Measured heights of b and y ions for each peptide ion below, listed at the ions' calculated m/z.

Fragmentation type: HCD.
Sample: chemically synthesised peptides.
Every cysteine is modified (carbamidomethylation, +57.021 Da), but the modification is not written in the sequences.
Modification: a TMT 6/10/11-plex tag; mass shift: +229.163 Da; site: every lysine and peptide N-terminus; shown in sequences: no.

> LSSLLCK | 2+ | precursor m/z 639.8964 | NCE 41
(343.254 0.730) "b1"
(376.276 0.570) "y1"
(430.286 0.420) "b2"
(517.318 0.830) "b3"
(536.306 1.000) "y2"
(630.402 0.950) "b4"
(649.390 0.670) "y3"
(743.486 0.650) "b5"
(762.474 0.250) "y4"
(849.507 0.330) "y5"
(903.517 0.190) "b6"
(936.539 0.810) "y6"

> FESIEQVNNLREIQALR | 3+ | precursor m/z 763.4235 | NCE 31
(175.119 0.562) "y1"
(288.203 0.062) "y2"
(359.240 0.031) "y3"
(377.239 0.125) "b1"
(487.299 0.062) "y4"
(506.281 0.156) "b2"
(593.313 0.125) "b3"
(600.383 0.156) "y5"
(706.397 0.203) "b4"
(727.415 1.000) "y12^2+"
(729.425 0.172) "y6"
(780.423 0.094) "b11^2+"
(791.937 0.047) "y13^2+"
(835.440 0.359) "b5"
(844.944 0.188) "b12^2+"
(848.479 0.094) "y14^2+"
(891.995 0.406) "y15^2+"
(901.486 0.188) "b13^2+"
(956.516 0.422) "y16^2+"
(963.498 0.250) "b6"
(965.515 0.359) "b14^2+"
(1001.034 0.609) "b15^2+"
(1057.576 0.672) "b16^2+"
(1062.567 0.078) "b7"
(1176.610 0.062) "b8"
(1290.653 0.047) "b9"

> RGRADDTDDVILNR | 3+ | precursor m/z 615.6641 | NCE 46
(175.119 1.000) "y1"
(289.162 0.130) "y2"
(300.201 0.100) "b3^2+"
(335.719 0.130) "b4^2+"
(386.271 0.040) "b1"
(393.233 0.660) "b5^2+"
(402.246 0.310) "y3"
(443.293 0.040) "b2"
(450.746 0.460) "b6^2+"
(501.270 0.040) "b7^2+"
(515.330 0.220) "y4"
(558.783 0.400) "b8^2+"
(614.398 0.430) "y5"
(616.297 0.960) "b9^2+"
(665.831 0.130) "b10^2+"
(722.373 0.050) "b11^2+"
(729.425 0.240) "y6"
(844.452 0.060) "y7"
(945.500 0.140) "y8"
(1060.527 0.050) "y9"

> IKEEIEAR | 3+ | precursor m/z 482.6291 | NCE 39
(175.119 0.780) "y1"
(246.156 0.750) "y2"
(343.254 0.170) "b1"
(350.760 0.080) "b2^2+"
(375.199 0.060) "y3"
(415.281 0.240) "b3^2+"
(479.802 1.000) "b4^2+"
(488.283 0.210) "y4"
(536.344 0.380) "b5^2+"
(552.317 0.270) "y7^2+"
(600.866 0.650) "b6^2+"
(617.325 0.140) "y5"
(636.384 0.250) "b7^2+"
(746.368 0.070) "y6"
(958.597 0.010) "b4"

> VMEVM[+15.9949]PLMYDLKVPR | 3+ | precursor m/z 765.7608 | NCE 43
(175.119 0.260) "y1"
(272.172 0.330) "y2"
(329.239 0.520) "b1"
(364.753 0.040) "y4^2+"
(371.240 0.100) "y3"
(421.295 0.590) "y5^2+"
(460.279 0.340) "b2"
(478.808 0.040) "y6^2+"
(560.340 0.050) "y7^2+"
(589.322 1.000) "b3"
(625.860 0.050) "y8^2+"
(682.402 0.030) "y9^2+"
(688.390 0.690) "b4"
(728.498 0.060) "y4"
(730.928 0.200) "y10^2+"
(835.426 0.130) "b5"
(841.582 0.310) "y5"
(956.609 0.090) "y6"
(1119.672 0.140) "y7"
(1250.713 0.110) "y8"
(1363.797 0.030) "y9"
(1460.850 0.100) "y10"

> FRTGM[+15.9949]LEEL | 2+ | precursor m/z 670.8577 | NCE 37
(132.102 0.741) "y1"
(261.145 0.222) "y2"
(346.208 0.185) "b4^2+"
(377.239 0.259) "b1"
(390.187 0.148) "y3"
(419.726 0.185) "b5^2+"
(476.268 0.148) "b6^2+"
(533.340 0.185) "b2"
(540.789 1.000) "b7^2+"
(605.310 0.963) "b8^2+"
(691.409 0.148) "b4"
(838.444 0.074) "b5"
(1080.571 0.074) "b7"

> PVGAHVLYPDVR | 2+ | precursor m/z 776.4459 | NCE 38
(175.119 0.450) "y1"
(274.187 1.000) "y2"
(395.742 0.070) "b6^2+"
(426.291 0.130) "b2"
(452.284 0.050) "b7^2+"
(483.313 0.080) "b3"
(554.350 0.170) "b4"
(691.409 0.240) "b5"
(762.414 0.070) "y6"
(790.477 0.110) "b6"
(861.483 0.050) "y7"
(903.561 0.120) "b7"
(998.542 0.060) "y8"
(1066.625 0.060) "b8"
(1126.600 0.070) "y10"
(1278.704 0.080) "b10"

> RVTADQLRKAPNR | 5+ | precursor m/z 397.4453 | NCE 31
(175.119 0.200) "y1"
(193.611 0.020) "y3^2+"
(193.639 0.120) "b1^2+"
(229.130 0.010) "y4^2+"
(289.162 0.020) "y2"
(293.697 0.020) "b3^2+"
(329.216 0.030) "b4^2+"
(361.903 0.030) "y7^3+"
(386.215 0.220) "y3"
(386.729 1.000) "b5^2+"
(390.570 0.050) "b8^3+"
(404.589 0.940) "y8^3+"
(407.758 0.260) "y5^2+"
(442.932 0.110) "y9^3+"
(450.759 0.210) "b6^2+"
(466.611 0.280) "y10^3+"
(500.293 0.210) "y11^3+"
(507.301 0.040) "b7^2+"
(533.316 0.050) "y12^3+"

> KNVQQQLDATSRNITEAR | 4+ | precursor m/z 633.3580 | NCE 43
(175.119 0.640) "y1"
(246.156 1.000) "y2"
(294.218 0.100) "b1^2+"
(351.239 0.260) "b2^2+"
(375.199 0.050) "y3"
(400.773 0.260) "b3^2+"
(430.241 0.020) "y7^2+"
(464.803 0.350) "b4^2+"
(476.246 0.140) "y4"
(528.832 0.250) "b5^2+"
(559.799 0.330) "y10^2+"
(587.428 0.070) "b1"
(589.330 0.080) "y5"
(592.861 0.190) "b6^2+"
(610.020 0.020) "b12^3+"
(617.313 0.030) "y11^2+"
(649.403 0.040) "b7^2+"
(673.855 0.020) "y12^2+"
(701.471 0.060) "b2"
(703.373 0.120) "y6"
(706.917 0.140) "b8^2+"
(737.884 0.020) "y13^2+"
(742.435 0.020) "b9^2+"
(762.425 0.040) "b16^3+"
(800.539 0.030) "b3"
(801.913 0.040) "y14^2+"
(865.943 0.020) "y15^2+"
(928.598 0.020) "b4"

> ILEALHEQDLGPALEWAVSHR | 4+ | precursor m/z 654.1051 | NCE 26
(378.201 0.300) "y6^2+"
(399.210 0.300) "y3"
(442.722 0.100) "y7^2+"
(453.784 0.100) "b6^2+"
(498.278 0.400) "y4"
(499.264 0.100) "y8^2+"
(518.305 0.100) "b7^2+"
(569.315 0.500) "y5"
(639.848 0.100) "b9^2+"
(696.390 0.100) "b10^2+"
(724.901 0.600) "b11^2+"
(755.395 0.500) "y6"
(808.946 1.000) "b13^2+"
(865.488 0.400) "b14^2+"
(884.437 0.200) "y7"
(930.009 1.000) "b15^2+"

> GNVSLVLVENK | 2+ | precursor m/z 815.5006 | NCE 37
(287.192 0.200) "b1"
(376.276 0.440) "y1"
(401.235 0.600) "b2"
(490.319 0.550) "y2"
(500.303 0.440) "b3"
(587.335 0.770) "b4"
(619.361 0.560) "y3"
(700.419 0.930) "b5"
(718.430 0.430) "y4"
(799.488 1.000) "b6"
(831.514 0.520) "y5"
(912.572 0.660) "b7"
(930.582 0.270) "y6"
(1011.640 0.300) "b8"
(1043.666 0.110) "y7"
(1130.698 0.210) "y8"
(1140.683 0.170) "b9"
(1229.767 0.040) "y9"
(1254.725 0.050) "b10"
(1343.810 0.020) "y10"

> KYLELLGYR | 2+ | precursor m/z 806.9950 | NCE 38
(175.119 0.778) "y1"
(395.204 0.167) "y3"
(496.813 1.000) "b4^2+"
(508.288 0.111) "y4"
(553.355 0.722) "b5^2+"
(587.428 0.333) "b1"
(609.897 0.278) "b6^2+"
(621.372 0.556) "y5"
(638.407 0.500) "b7^2+"
(719.939 0.167) "b8^2+"
(750.491 0.111) "b2"
(863.576 0.167) "b3"
(992.618 0.556) "b4"
(1026.562 0.222) "y8"
(1105.702 0.222) "b5"
(1218.786 0.111) "b6"
(1275.808 0.111) "b7"

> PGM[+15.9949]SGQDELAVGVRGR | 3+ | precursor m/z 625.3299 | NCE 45
(175.119 1.000) "y1"
(232.140 0.230) "y2"
(272.669 0.060) "y5^2+"
(322.204 0.070) "y6^2+"
(357.722 0.120) "y7^2+"
(384.244 0.260) "b2"
(388.242 0.180) "y3"
(414.264 0.170) "y8^2+"
(478.785 0.400) "y9^2+"
(487.310 0.240) "y4"
(531.280 0.130) "b3"
(536.299 0.150) "y10^2+"
(544.331 0.230) "y5"
(600.328 0.060) "y11^2+"
(618.312 0.070) "b4"
(628.839 0.230) "y12^2+"
(643.400 0.150) "y6"
(675.333 0.110) "b5"
(714.437 0.180) "y7"
(803.392 0.080) "b6"
(918.419 0.060) "b7"
(956.564 0.070) "y9"
(1047.461 0.080) "b8"

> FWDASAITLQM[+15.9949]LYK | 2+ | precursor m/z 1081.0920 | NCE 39
(376.276 0.660) "y1"
(377.239 0.610) "b1"
(539.339 0.470) "y2"
(563.318 0.190) "b2"
(652.423 0.230) "y3"
(678.345 1.000) "b3"
(749.382 0.270) "b4"
(799.459 0.040) "y4"
(836.414 0.340) "b5"
(907.451 0.490) "b6"
(927.517 0.030) "y5"
(1020.535 0.320) "b7"
(1040.601 0.100) "y6"
(1121.583 0.180) "b8"
(1141.649 0.040) "y7"
(1234.667 0.070) "b9"
(1362.725 0.050) "b10"